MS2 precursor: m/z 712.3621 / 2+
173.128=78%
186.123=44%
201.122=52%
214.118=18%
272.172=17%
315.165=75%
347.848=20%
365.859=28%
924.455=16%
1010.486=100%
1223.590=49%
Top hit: TVNVSSTTQYAPR (90%)
Modified residues: none; Elemental formula: C60H98N18O22; Calculated mass: 1422.7103 Da; Mass error: -0.5 ppm; Source protein: RNA exonuclease 4 (REX4, Q08237); Organism: Saccharomyces cerevisiae; Observed mass: 1422.710 Da
Identified fragments: {"272.172": "y2", "1010.486": "y9", "1223.590": "y11", "201.122": "b2", "315.165": "b3", "173.128": "a2", "186.123": "internal VN-CO", "214.118": "internal VN"}

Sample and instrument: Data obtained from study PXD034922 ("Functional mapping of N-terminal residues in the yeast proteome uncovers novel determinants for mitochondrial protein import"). Material from Saccharomyces cerevisiae was analysed. Enzyme used for proteolysis: trypsin. Acquisition: HCD on Q Exactive.